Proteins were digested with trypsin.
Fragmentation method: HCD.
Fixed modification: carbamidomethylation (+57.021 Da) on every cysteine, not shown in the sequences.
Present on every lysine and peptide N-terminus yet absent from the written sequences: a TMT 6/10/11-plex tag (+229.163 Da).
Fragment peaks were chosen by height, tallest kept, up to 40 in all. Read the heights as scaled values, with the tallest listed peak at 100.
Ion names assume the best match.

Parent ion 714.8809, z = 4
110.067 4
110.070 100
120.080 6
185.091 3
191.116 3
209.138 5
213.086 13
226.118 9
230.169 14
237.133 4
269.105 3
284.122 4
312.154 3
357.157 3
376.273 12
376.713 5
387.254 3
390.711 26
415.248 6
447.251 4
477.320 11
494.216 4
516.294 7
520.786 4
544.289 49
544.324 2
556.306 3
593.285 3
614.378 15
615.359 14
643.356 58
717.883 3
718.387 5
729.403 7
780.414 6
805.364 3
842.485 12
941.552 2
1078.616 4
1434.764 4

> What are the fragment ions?
H immonium (110.070) | F immonium (120.080) | PD-CO internal (185.091) | VH-CO internal (209.138) | PD internal (213.086) | PQ internal (226.118) | intact tag (230.169) | VH internal (237.133) | MH internal (269.105) | APD internal (284.122) | PDV internal (312.154) | PQM internal (357.157) | y1 (376.273) | a3 (387.254) | b6++ (390.711) | b3 (415.248) | b7++ (447.251) | y2 (477.320) | PQMH internal (494.216) | a4 (516.294) | b8++ (520.786) | b4 (544.289) | b9++ (556.306) | PQMHV internal (593.285) | y3 (614.378) | a5 (615.359) | b5 (643.356) | y10++ (717.883) | y10++ isotope (718.387) | y4 (729.403) | b6 (780.414) | y5 (842.485) | y6 (941.552) | y7 (1078.616) | y10 (1434.764)

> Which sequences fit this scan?
GGAEVHIFAPDVPQMHVIDHTK
Certainty: confident
Runners-up: none found

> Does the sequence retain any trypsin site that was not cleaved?
It has none.